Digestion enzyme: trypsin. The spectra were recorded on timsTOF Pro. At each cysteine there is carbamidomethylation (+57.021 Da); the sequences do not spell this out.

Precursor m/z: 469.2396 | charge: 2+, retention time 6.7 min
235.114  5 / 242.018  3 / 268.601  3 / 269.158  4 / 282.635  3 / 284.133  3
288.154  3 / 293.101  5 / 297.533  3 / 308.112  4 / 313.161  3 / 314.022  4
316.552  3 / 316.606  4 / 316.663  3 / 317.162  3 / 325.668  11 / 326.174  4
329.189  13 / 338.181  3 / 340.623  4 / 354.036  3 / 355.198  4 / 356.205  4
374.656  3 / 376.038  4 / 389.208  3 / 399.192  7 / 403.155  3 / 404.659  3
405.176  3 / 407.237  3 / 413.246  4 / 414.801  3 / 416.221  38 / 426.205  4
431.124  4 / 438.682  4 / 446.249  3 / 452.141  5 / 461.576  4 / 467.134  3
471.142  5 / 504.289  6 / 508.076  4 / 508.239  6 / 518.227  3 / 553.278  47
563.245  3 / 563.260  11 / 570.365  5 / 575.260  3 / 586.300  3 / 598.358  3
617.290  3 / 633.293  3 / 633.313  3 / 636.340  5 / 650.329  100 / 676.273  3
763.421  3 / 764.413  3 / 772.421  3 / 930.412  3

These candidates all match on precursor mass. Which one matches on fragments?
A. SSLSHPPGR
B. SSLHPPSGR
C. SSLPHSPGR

Choice C, SSLPHSPGR. Tally of matched b and y ions: 5 for A, 5 for B and 7 for C.

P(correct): 98%
Ions assigned:
329.189,y3 +PGR
416.221,y4 +S
553.278,y5 +H
650.329,y6 +P
325.668,y6²⁺
763.421,y7 +L
288.154,b3 +SSL
399.192,y4-NH3
316.663,y6-H2O²⁺